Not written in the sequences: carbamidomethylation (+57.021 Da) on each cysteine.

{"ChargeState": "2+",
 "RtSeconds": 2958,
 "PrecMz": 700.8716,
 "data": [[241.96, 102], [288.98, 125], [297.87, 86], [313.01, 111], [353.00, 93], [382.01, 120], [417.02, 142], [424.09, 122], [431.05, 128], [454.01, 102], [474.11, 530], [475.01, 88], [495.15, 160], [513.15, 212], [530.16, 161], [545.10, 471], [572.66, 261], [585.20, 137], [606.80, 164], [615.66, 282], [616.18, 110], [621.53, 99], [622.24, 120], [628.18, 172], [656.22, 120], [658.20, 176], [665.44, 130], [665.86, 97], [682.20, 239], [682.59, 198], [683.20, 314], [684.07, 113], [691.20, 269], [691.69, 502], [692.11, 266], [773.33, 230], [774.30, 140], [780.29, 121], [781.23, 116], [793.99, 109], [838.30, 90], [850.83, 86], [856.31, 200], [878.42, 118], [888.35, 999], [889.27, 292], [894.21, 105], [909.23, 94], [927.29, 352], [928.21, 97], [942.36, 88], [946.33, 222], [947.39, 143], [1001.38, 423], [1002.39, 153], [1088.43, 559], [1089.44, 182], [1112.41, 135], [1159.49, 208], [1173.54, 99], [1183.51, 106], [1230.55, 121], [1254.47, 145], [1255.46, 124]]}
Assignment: VAAASLDDIAGQAAK
P(correct): 99%
Not ruled out: none found
Chemical formula: C59H101N17O22 | Calculated mass: 1399.7307 Da | Mass error: -1.5 ppm | Intensity explained: 63% | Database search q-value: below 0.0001 | Measured neutral mass: 1399.729 Da
Peak assignments: b3 at 241.96 | y3 at 288.98 | b4 at 313.01 | b5-18 at 382.01 | y4 at 417.02 | y5 at 474.11 | y5 isotope at 475.01 | b6-18 at 495.15 | b6 at 513.15 | y6 at 545.10 | y13^2 at 615.66 | b7 at 628.18 | y7 at 658.20 | parent-18^2 at 691.69 | y8 at 773.33 | y8 isotope at 774.30 | b9-18 at 838.30 | b9 at 856.31 | y9 at 888.35 | y9 isotope at 889.27 | b10 at 927.29 | b10 isotope at 928.21 | y10 at 1001.38 | y10 isotope at 1002.39 | y11 at 1088.43 | y11 isotope at 1089.44 | b12 at 1112.41 | y12 at 1159.49 | b13 at 1183.51 | y13 at 1230.55 | b14 at 1254.47 | b14 isotope at 1255.46

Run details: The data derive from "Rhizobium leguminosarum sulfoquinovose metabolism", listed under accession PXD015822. The sample was taken from Rhizobium cf. leguminosarum. Sample details: material: whole cell lysate; treatment: sulfoquinovose. The peptides come from proteins digested with trypsin. For these measurements the instrument was LTQ Orbitrap Elite and fragmentation was done by CID. Fragment m/z values are accurate only to about 0.5.